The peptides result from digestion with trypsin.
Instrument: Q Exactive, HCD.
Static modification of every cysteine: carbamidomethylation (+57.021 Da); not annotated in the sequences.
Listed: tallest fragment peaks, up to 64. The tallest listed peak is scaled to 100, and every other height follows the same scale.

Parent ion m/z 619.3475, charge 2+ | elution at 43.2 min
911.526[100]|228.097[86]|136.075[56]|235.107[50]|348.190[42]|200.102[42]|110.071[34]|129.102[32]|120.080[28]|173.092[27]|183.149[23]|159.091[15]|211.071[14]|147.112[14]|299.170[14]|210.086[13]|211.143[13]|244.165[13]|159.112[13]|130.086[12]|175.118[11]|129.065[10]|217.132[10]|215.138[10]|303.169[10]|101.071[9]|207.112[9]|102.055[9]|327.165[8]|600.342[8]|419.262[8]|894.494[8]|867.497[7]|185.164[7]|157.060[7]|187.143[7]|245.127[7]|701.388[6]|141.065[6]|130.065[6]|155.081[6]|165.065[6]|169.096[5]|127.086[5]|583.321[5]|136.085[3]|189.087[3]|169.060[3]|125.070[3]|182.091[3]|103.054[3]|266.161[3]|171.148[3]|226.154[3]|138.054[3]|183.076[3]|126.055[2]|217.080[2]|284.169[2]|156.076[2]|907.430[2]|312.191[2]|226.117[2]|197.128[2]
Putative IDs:
- (+42.01)-NAVPITPTLNR, probability 0.75
Neutral mass: 1236.680 Da
Marked peaks:
a1	129.065
b1	157.060
y1	175.118
a2	200.102
b2-H2O	210.086
b2-NH3	211.071
b2	228.097
a3	299.170
int PIT	312.191
b3	327.165
y5-NH3	583.321
y5	600.342
y6	701.388
y8-NH3	894.494
y8	911.526